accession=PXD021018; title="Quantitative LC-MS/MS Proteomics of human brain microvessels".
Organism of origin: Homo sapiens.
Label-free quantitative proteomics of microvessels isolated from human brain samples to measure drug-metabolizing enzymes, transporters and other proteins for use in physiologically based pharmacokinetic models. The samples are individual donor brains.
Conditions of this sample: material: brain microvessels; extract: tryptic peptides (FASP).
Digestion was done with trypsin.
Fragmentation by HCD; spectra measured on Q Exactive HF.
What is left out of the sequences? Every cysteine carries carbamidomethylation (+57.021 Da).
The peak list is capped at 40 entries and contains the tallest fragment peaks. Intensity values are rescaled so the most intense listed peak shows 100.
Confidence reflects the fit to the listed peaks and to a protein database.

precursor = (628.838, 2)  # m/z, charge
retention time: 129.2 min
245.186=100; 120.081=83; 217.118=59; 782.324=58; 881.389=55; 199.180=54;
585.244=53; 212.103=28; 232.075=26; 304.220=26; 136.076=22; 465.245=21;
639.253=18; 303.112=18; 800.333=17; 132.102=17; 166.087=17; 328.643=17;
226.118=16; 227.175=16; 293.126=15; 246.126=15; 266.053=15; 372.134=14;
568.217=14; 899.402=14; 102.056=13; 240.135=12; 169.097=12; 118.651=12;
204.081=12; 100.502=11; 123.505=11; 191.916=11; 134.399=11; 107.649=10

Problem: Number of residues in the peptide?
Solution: 13 residues in total.

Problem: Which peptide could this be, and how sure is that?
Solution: ACANPAAGSVILL
Conf.: very strong

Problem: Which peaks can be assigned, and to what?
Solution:
- 245.186: y2
- 782.324: b9-H2O
- 881.389: b10-H2O
- 585.244: b6
- 212.103: internal-NP
- 232.075: b2
- 639.253: b7-NH3
- 303.112: b3
- 800.333: b9
- 132.102: y1
- 227.175: y2-H2O
- 568.217: b6-NH3
- 899.402: b10
- 240.135: internal-PAA
- 169.097: internal-PA
- 204.081: a2

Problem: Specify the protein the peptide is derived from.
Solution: Phosphoglycerate kinase 1 (PGK1, P00558), residues 107 to 119.

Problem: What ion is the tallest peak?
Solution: The m/z 245.186 peak is y2, meaning the last 2 residues (LL), charge 1+.

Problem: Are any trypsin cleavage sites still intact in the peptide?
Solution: No missed sites.

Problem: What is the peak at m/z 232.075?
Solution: The annotation at m/z 232.075 is b2, which stands for the first 2 residues (AC), charge 1+.